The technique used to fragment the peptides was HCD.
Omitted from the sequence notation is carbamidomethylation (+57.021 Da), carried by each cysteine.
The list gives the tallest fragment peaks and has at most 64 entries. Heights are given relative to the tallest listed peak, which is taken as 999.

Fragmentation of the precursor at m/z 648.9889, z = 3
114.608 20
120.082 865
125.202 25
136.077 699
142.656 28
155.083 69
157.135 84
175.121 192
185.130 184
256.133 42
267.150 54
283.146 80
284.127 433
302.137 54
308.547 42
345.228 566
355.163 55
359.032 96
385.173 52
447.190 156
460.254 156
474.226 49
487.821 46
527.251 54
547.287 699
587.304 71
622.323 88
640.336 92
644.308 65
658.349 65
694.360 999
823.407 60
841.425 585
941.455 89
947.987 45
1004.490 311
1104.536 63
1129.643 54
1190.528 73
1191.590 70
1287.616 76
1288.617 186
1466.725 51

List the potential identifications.
LAATTEAPGEYFFSDGIR (very high)

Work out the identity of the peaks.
{"120.082": "Imm-F", "136.077": "Imm-Y", "155.083": "int(PG)", "157.135": "a2", "175.121": "y1", "185.130": "b2", "284.127": "int(PGE)", "302.137": "int(TEA)", "345.228": "y3", "355.163": "int(EAPG)", "447.190": "int(PGEY)", "460.254": "y4", "547.287": "y5", "587.304": "b6", "640.336": "b7-H2O", "644.308": "y11^2+", "658.349": "b7", "694.360": "y6", "823.407": "y7-H2O", "841.425": "y7", "941.455": "b10", "1004.490": "y8", "1104.536": "b11", "1287.616": "y11"}

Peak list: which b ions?
b2, b6, b7, b10 and b11.